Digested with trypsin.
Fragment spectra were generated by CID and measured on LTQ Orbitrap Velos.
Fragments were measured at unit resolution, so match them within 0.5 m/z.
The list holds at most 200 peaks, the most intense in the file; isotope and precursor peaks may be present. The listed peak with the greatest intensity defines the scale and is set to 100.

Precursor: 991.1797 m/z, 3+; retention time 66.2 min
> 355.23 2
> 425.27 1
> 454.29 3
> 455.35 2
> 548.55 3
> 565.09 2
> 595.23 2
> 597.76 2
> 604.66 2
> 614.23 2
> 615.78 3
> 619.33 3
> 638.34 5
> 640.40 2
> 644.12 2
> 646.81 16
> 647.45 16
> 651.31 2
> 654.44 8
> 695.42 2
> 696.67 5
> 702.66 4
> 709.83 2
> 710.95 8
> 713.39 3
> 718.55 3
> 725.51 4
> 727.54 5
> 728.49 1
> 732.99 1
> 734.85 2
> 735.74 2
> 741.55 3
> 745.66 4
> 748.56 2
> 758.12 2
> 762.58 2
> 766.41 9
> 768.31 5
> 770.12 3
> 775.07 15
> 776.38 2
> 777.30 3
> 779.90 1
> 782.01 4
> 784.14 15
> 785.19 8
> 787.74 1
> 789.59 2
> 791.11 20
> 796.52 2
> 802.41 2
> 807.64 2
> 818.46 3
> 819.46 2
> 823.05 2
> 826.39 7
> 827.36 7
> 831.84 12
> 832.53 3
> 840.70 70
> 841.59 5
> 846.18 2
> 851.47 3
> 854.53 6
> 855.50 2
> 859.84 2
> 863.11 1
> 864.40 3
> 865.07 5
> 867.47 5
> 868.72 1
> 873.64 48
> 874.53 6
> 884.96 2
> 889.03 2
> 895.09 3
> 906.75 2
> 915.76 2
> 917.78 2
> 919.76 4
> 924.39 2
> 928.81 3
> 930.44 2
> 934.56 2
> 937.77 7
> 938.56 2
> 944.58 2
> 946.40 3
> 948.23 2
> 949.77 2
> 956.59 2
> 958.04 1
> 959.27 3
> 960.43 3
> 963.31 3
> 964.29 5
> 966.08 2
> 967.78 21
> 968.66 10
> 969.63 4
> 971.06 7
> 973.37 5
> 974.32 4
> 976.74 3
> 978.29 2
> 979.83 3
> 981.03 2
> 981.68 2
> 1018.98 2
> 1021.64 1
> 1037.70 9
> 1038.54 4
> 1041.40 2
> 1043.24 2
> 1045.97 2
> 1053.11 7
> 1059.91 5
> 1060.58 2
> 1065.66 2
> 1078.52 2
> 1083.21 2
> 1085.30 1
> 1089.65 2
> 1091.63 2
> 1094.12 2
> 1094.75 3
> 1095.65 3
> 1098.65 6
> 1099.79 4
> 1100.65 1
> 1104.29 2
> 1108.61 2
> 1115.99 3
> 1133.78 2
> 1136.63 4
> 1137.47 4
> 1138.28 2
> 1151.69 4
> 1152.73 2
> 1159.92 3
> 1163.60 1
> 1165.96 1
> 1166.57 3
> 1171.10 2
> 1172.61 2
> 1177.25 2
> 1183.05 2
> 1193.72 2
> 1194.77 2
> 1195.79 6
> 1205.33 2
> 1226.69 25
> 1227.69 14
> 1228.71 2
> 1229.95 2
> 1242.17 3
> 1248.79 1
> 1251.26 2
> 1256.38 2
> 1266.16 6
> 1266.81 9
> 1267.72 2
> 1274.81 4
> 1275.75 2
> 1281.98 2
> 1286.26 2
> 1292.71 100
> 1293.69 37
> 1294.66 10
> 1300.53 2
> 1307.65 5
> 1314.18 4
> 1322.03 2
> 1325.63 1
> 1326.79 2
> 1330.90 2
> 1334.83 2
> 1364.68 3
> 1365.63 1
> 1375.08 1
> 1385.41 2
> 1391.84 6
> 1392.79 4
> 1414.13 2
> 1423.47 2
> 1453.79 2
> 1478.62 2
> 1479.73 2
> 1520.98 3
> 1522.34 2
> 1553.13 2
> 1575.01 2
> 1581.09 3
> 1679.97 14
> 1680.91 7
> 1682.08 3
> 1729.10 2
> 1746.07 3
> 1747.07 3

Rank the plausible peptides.
GQYGHVVLIMQPQEVPGTGITFEETLK
Match probability: 0.99
Other candidates: none close

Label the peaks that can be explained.
ion	m/z
y5+	619.33
y12++	646.81
b7+	741.55
y6+	766.41
b14++	791.11
b15-H2O++ or b15-NH3++	831.84
b15++	840.70
b8+	854.53
b8+ isotope	855.50
y7+	867.47
y16++	873.64
b9+ or b18++	967.78
y9+	1037.70
y9+ isotope	1038.54
b10+	1098.65
b10+ isotope	1099.79
y11+	1195.79
b11+	1226.69
b11+ isotope	1227.69
y12+	1292.71
y12+ isotope	1293.69
y13+	1391.84
y13+ isotope	1392.79
y14+	1520.98
b15+	1679.97
b15+ isotope	1680.91
y16+	1746.07
y16+ isotope	1747.07

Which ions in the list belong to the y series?
y5, y6, y7, y9, y11, y12, y13, y14 and y16.

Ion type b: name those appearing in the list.
b7, b8, b10, b11, b14 and b15.

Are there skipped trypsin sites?
The peptide contains none.